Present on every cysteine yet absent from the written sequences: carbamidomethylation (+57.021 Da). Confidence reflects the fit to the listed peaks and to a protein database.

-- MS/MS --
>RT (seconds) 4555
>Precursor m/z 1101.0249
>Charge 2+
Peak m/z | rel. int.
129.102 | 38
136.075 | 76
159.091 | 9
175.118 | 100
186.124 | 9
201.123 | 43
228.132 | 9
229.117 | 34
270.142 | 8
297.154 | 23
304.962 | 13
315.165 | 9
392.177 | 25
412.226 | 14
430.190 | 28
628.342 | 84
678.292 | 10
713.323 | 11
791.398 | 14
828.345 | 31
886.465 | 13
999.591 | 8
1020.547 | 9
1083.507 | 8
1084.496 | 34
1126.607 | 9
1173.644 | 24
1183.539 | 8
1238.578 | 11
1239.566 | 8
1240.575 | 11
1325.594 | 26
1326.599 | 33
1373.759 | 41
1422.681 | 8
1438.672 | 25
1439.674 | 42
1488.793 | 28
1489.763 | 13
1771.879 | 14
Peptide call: DLFANTVLSGGSTM[Oxidation]YPGIADR
Estimated confidence: very likely
Runners-up: none in contention
Mods: oxidation on M14
Chemical formula: C95H149N25O33S
Mass error: -5.4 ppm
Share of listed intensity explained: 43%
From protein: Beta-actin-like protein 2 (Actbl2, Q8BFZ3)
Position in protein: 293-313
Protein's organism: Mus musculus
Precursor neutral mass: 2200.035 Da
Peak assignments: y1+ at 175.118, y6+ at 628.342, y7+ at 791.398, y11+ at 1183.539, y12+ at 1240.575, b2+ at 229.117, y14-H2O+ at 1422.681, a2+ at 201.123, internal-NTV-H2O at 297.154, internal-NTV at 315.165, imm. Y at 136.075

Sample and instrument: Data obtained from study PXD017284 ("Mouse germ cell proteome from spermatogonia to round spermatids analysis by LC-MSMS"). Organism: Mus musculus. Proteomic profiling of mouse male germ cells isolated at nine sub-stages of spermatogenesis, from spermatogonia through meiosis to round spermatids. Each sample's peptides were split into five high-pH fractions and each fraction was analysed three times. Experimental condition: material: male germ cells; fraction: fraction 3. Protease: trypsin. MS/MS on Q Exactive HF, fragmentation by HCD.